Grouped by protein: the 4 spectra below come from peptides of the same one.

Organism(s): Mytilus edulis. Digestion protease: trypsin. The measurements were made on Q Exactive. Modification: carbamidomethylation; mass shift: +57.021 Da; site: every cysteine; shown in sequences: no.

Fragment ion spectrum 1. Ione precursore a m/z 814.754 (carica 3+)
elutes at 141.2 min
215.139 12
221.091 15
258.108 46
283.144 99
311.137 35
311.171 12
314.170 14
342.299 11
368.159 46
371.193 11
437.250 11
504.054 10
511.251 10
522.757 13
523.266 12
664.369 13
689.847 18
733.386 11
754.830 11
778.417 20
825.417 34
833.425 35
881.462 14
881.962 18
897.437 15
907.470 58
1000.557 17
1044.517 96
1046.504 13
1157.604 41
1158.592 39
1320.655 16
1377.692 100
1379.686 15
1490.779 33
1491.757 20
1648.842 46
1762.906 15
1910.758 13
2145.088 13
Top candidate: FYGAEIISALGYLHENNIVYR, almost certain
Ions assigned: y11 1377.692, a2 283.144, y8 1044.517, y7 907.470, internal-GAE 258.108, y14 1648.842, b3 368.159, y9 1157.604, b2 311.137, y12 1490.779, y6 778.417, y15++ M+1 881.962, y10 1320.655, internal-YG 221.091, y15++ 881.462, internal-AEI 314.170, y8++ 522.757, y5 664.369, internal-GAEI 371.193, y3 437.250

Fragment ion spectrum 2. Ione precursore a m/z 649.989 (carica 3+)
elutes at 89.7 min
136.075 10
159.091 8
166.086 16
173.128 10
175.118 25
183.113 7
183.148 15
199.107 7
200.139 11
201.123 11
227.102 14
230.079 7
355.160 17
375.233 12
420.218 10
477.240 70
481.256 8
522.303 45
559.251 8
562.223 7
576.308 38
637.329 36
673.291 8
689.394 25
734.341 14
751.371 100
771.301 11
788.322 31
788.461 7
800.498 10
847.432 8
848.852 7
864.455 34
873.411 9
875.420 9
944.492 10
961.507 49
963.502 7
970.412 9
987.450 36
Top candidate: AKPEQGFNDPLNDFTVR, almost certain
Ions assigned: y6 751.371, y8 961.507, y4 522.303, b9 987.450, y5 637.329, y7 864.455, y1 175.118, internal-PEQ 355.160, internal-PE 227.102, y6-NH3 734.341, y3 375.233, b2 200.139, internal-TV 201.123, internal-TV-CO 173.128, y8++ 481.256, y7-NH3 847.432, internal-PEQGFN 673.291, internal-PEQGF 559.251, internal-PE-CO 199.107, b2-NH3 183.113, internal-ND 230.079

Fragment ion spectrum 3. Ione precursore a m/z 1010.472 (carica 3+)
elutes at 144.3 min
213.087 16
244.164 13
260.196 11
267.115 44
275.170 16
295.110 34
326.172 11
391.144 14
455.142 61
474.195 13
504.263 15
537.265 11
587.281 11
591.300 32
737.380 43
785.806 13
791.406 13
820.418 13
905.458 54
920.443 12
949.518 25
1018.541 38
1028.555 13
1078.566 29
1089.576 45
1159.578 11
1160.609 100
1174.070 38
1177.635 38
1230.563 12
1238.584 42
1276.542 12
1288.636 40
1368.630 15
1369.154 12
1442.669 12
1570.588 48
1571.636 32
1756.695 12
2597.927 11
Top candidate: M(ox)FCVESQEEREEWIAAINSISDELK, almost certain
Ions assigned: y11 1160.609, b3 455.142, y8 905.458, b12 1570.588, y10 1089.576, a2 267.115, y21++ 1238.584, y9 1018.541, y20++ 1174.070, b2 295.110, y5 591.300, y4 504.263, b3-CH4SO 391.144, b12++ 785.806, y7 791.406, b13 1756.695, y2 260.196

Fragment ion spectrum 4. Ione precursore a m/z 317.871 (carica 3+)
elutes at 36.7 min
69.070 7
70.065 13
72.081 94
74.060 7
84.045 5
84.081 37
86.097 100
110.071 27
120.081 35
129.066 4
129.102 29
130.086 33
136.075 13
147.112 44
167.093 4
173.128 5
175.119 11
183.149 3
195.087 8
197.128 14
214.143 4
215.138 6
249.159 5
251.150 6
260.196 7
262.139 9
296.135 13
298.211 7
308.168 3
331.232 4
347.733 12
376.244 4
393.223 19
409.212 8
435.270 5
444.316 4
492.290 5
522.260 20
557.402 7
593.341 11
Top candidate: VTGHLLAIK, almost certain
Ions assigned: immonium L/I 86.097, immonium V 72.081, y1 147.112, immonium K-NH3 84.081, y1-NH3 130.086, y1-H2O 129.102, immonium H 110.071, internal-TGH 296.135, y6++ 347.733, internal-GH 195.087, y2 260.196, y5 557.402, y1++ 74.060, internal-LLA 298.211, internal-HL 251.150, internal-HLLA 435.270, a2 173.128, y3 331.232, internal-GH-CO 167.093, y4 444.316, y7++ 376.244, internal-GHL 308.168

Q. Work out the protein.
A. non-specific serine/threonine protein kinase (MEDL_25752, A0A8S3S4F5).

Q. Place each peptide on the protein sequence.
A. AKPEQGFNDPLNDFTVR (28-44), MFCVESQEEREEWIAAINSISDELK (73-97), VTGHLLAIK (142-150), FYGAEIISALGYLHENNIVYR (223-243).

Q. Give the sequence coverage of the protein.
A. Residues covered: 72; residues in the protein: 472; coverage: 15%.